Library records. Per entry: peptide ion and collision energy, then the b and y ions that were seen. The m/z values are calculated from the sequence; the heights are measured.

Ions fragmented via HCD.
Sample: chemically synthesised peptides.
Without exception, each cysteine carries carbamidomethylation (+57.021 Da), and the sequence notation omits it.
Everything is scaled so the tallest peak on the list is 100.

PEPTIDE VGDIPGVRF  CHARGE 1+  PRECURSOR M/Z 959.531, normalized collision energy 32
• (272.124,6) <b3+>
• (322.187,2) <y2+>
• (575.330,14) <y5+>
• (688.414,100) <y6+>
• (794.452,4) <b8+>
• (803.441,2) <y7+>

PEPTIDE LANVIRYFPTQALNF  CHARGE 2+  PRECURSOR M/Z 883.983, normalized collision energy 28
• (166.086,4) <y1+>
• (185.128,7) <b2+>
• (280.129,34) <y2+>
• (299.171,16) <b3+>
• (393.213,9) <y3+>
• (398.240,5) <b4+>
• (464.250,4) <y4+>
• (489.282,3) <b8++>
• (537.808,4) <b9++>
• (588.332,3) <b10++>
• (592.309,3) <y5+>
• (652.362,20) <b11++>
• (667.425,10) <b6+>
• (687.880,61) <b12++>
• (693.357,1) <y6+>
• (744.422,5) <b13++>
• (790.409,27) <y7+>
• (801.444,3) <b14++>
• (830.488,12) <b7+>
• (937.478,4) <y8+>
• (977.557,100) <b8+>
• (1074.609,3) <b9+>
• (1100.541,1) <y9+>
• (1175.657,14) <b10+>
• (1256.642,5) <y10+>
• (1303.716,19) <b11+>
• (1369.726,4) <y11+>
• (1374.753,23) <b12+>
• (1487.837,26) <b13+>
• (1582.838,1) <y13+>

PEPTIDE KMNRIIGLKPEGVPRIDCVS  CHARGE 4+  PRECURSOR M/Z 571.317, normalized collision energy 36
• (106.050,100) <y1+>
• (205.118,14) <y2+>
• (260.143,2) <b2+>
• (265.647,4) <b4++>
• (322.189,3) <b5++>
• (378.731,6) <b6++>
• (384.574,2) <b10+++>
• (407.242,5) <b7++>
• (427.588,3) <b11+++>
• (446.596,4) <b12+++>
• (463.784,19) <b8++>
• (479.618,9) <b13+++>
• (527.831,78) <b9++>
• (530.287,6) <b4+>
• (564.003,5) <b15+++>
• (576.358,9) <b10++>
• (601.698,1) <b16+++>
• (640.040,73) <b17+++>
• (640.879,16) <b11++>
• (669.390,6) <b12++>
• (675.042,6) <y18+++>
• (693.384,89) <b18+++>
• (718.722,5) <y19+++>
• (718.924,8) <b13++>
• (726.406,10) <b19+++>
• (756.455,7) <b6+>
• (813.476,5) <b7+>
• (846.414,27) <y7+>
• (926.560,33) <b8+>
• (959.556,5) <b17++>
• (1002.504,4) <y9+>
• (1039.572,4) <b18++>
• (1054.655,26) <b9+>
• (1228.599,2) <y11+>

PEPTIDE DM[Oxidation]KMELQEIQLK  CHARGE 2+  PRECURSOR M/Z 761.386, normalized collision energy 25
• (147.113,11) <y1+>
• (260.197,15) <y2+>
• (263.070,21) <b2+>
• (388.255,17) <y3+>
• (391.165,14) <b3+>
• (501.340,15) <y4+>
• (511.220,3) <b8++>
• (522.205,16) <b4+>
• (567.762,2) <b9++>
• (630.355,46) <y10++>
• (631.791,7) <b10++>
• (651.248,12) <b5+>
• (688.333,4) <b11++>
• (703.873,100) <y11++>
• (758.441,21) <y6+>
• (764.332,11) <b6+>
• (871.525,23) <y7+>
• (892.390,5) <b7+>
• (1000.567,35) <y8+>
• (1021.433,7) <b8+>
• (1131.608,47) <y9+>
• (1134.517,7) <b9+>
• (1259.703,14) <y10+>
• (1262.576,7) <b10+>
• (1375.660,5) <b11+>

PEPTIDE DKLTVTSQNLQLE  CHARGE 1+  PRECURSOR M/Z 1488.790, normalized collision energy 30
• (389.203,24) <y3+>
• (557.329,44) <b5+>
• (658.377,47) <b6+>
• (744.389,32) <y6+>
• (745.409,27) <b7+>
• (873.468,39) <b8+>
• (987.511,85) <b9+>
• (1100.595,100) <b10+>
• (1228.653,90) <b11+>
• (1341.737,54) <b12+>

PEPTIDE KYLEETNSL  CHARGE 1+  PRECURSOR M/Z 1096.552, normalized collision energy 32
• (219.134,14) <y2+>
• (292.166,19) <b2+>
• (333.177,15) <y3+>
• (405.250,62) <b3+>
• (434.225,20) <y4+>
• (534.292,67) <b4+>
• (663.335,100) <b5+>
• (764.383,85) <b6+>
• (878.425,47) <b7+>
• (965.457,69) <b8+>

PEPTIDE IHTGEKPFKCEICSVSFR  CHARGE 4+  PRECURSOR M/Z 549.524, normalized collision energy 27
• (175.119,13) <y1+>
• (205.113,3) <y3++>
• (251.150,65) <b2+>
• (322.187,11) <y2+>
• (352.198,10) <b3+>
• (378.179,18) <y6++>
• (409.219,88) <y3+>
• (434.721,4) <y7++>
• (443.220,5) <b11+++>
• (478.229,3) <y11+++>
• (480.915,17) <b12+++>
• (508.288,42) <y4+>
• (510.579,22) <y12+++>
• (534.259,14) <b13+++>
• (538.262,15) <b5+>
• (563.269,3) <b14+++>
• (595.320,100) <y5+>
• (615.299,7) <y15+++>
• (625.303,3) <b16+++>
• (643.305,13) <y10++>
• (648.982,70) <y16+++>
• (664.327,21) <b11++>
• (666.357,9) <b6+>
• (694.668,15) <y17+++>
• (716.839,5) <y11++>
• (720.869,19) <b12++>
• (755.350,73) <y6+>
• (765.366,23) <y12++>
• (829.413,3) <y13++>
• (844.400,12) <b14++>
• (1157.508,3) <y9+>

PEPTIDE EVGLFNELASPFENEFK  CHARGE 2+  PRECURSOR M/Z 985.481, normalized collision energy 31
• (147.113,14) <y1+>
• (229.118,8) <b2+>
• (286.140,35) <b3+>
• (294.181,19) <y2+>
• (399.224,16) <b4+>
• (423.224,8) <y3+>
• (537.267,22) <y4+>
• (666.309,19) <y5+>
• (910.430,100) <y7+>
• (997.463,71) <y8+>
• (1068.500,71) <y9+>
• (1181.584,41) <y10+>
• (1310.626,14) <y11+>
• (1424.669,34) <y12+>
• (1571.738,23) <y13+>